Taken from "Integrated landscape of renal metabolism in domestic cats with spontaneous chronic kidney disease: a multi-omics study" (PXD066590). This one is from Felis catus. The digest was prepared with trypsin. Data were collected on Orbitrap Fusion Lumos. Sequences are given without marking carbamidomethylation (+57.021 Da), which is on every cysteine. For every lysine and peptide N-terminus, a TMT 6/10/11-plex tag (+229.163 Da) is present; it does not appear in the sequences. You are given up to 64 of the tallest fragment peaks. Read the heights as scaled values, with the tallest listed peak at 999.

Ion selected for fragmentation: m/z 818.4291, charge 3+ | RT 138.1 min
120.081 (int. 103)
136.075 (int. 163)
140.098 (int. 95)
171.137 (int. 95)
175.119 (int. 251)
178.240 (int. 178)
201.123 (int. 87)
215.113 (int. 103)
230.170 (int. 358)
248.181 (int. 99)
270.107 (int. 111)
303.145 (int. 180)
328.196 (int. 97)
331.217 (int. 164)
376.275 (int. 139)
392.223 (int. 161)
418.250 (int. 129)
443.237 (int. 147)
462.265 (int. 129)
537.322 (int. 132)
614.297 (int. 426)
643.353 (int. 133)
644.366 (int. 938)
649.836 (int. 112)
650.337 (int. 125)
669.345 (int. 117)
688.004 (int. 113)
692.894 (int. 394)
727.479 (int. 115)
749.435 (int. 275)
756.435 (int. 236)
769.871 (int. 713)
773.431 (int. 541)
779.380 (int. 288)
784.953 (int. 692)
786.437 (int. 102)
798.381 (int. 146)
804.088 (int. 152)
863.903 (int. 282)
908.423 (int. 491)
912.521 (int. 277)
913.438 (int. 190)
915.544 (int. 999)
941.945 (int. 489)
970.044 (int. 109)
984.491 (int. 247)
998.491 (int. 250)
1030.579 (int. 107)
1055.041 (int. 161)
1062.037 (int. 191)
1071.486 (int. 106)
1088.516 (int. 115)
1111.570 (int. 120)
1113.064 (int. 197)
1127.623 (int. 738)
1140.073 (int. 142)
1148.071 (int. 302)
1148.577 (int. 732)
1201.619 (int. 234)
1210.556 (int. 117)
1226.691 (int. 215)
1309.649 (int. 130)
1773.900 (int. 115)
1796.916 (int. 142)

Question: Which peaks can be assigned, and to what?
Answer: y(1) at 175.119, y(7) at 727.479, y(9) at 915.544, y(10) at 1030.579, y(11) at 1127.623, y(12) at 1226.691, y(14)^2 at 773.431, y(19)^2 at 1062.037, b(1) at 331.217, b(2) at 418.250, b(4) at 650.337, b(5) at 779.380, b(6) at 908.423, b(7) at 1071.486, b(8)^2 at 614.297, b(11)^2 at 769.871, b(12)^2 at 798.381, b(13)^2 at 863.903, b(14)^2 at 913.438, b(15)^2 at 941.945, b(16)^2 at 998.491, b(18)^2 at 1111.570, b(19)^2 at 1140.073, y(2)-NH3 at 215.113, y(3)-NH3 at 328.196, b(8)-NH3 at 1210.556, int. PDG at 270.107, imm(Y) at 136.075, intact tag at 230.170

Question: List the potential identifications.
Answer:
- TSMTEEYRVPDGMVGLIIGR 0.99